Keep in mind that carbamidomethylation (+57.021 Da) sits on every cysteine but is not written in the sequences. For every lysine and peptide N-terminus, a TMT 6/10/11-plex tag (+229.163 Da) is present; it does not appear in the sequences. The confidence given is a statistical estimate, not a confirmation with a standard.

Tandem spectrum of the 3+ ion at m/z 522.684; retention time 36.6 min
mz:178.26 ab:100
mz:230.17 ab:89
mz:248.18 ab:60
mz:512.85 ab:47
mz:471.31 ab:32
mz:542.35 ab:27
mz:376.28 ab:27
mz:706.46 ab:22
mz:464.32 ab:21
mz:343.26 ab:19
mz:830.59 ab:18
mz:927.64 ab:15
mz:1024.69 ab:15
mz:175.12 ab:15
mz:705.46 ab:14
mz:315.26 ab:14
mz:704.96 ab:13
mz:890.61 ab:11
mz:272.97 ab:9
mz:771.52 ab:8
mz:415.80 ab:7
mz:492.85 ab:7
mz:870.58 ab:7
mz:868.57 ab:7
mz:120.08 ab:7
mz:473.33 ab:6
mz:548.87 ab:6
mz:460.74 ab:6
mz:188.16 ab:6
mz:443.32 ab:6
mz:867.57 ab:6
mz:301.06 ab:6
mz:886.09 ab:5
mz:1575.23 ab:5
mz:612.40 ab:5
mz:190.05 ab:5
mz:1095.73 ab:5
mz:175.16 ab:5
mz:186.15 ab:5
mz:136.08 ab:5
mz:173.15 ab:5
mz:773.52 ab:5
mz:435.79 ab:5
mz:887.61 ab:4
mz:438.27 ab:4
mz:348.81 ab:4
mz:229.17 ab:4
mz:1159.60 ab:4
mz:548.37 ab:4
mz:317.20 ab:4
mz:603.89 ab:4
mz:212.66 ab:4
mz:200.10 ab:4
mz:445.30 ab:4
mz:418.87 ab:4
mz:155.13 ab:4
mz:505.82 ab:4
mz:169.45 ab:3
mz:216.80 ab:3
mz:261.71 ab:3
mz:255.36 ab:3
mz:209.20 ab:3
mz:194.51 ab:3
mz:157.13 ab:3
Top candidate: IQAPPPKK
Assignment confidence: 0.99
Alternatives: none found
PTMs: only the fixed ones
Explained intensity: 45%
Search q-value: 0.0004
Observed mass: 1565.030 Da
Order not fixed by the main ion series: P6-K7
Fragment matches:
whole tag 230.17
a1 315.26
b1 343.26
y1 376.28
y3^2 415.80
a2 443.32
y4^2 464.32
b2 471.31
y5^2 512.85
b3 542.35
y6^2 548.37
y7-NH3^2 603.89
y7^2 612.40
y3 830.59
y4 927.64
y5 1024.69
y6 1095.73

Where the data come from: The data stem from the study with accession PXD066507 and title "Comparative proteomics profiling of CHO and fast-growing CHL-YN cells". Derived from Cricetulus griseus. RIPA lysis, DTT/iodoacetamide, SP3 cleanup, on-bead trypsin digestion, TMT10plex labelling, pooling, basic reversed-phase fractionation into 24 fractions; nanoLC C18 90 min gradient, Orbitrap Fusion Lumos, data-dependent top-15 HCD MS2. Conditions of this sample: tmt channels: CHO-K1-IgG cells, CHL-YN-IgG cells, lung tissue (triplicates); fraction: 23. Protein cleavage by trypsin. Acquired on Orbitrap Fusion Lumos with HCD.